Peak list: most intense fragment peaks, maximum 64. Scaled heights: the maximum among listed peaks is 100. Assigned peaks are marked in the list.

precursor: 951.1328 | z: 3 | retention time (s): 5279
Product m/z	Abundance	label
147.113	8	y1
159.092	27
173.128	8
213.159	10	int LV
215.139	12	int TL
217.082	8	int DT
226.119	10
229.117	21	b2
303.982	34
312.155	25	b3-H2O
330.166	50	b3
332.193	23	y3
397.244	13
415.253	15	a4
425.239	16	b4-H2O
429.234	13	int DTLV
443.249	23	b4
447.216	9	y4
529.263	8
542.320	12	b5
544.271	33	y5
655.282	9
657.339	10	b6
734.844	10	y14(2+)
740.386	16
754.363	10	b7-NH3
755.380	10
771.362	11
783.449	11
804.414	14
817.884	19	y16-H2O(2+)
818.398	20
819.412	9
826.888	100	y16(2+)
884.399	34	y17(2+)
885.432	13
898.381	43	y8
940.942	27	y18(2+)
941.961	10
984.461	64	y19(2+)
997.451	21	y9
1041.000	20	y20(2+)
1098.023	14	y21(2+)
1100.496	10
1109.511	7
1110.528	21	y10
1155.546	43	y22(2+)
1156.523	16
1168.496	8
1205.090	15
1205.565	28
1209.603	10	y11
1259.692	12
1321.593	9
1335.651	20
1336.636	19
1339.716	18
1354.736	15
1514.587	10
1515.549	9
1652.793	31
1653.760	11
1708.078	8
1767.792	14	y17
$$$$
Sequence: LDTLVDNLSIDPSSGDVLVGC[+57.0215]HPN[+0.9840]GQK - high, 98%
Formula: C120H195N33O45S; Error: +2.1 ppm; Explained intensity: 61%; Bond coverage: 19 of 26; Protein match: Serum paraoxonase/arylesterase 2 (PON2, Q58DS7); Protein positions: 263-289; Organism: Bos taurus; Observed mass: 2850.377 Da

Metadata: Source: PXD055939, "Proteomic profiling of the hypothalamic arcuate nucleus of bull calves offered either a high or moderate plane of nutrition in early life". Species: Bos taurus. Sample details: material: hypothalamic arcuate nucleus. Enzyme: trypsin. Data were collected with HCD fragmentation on Q Exactive HF.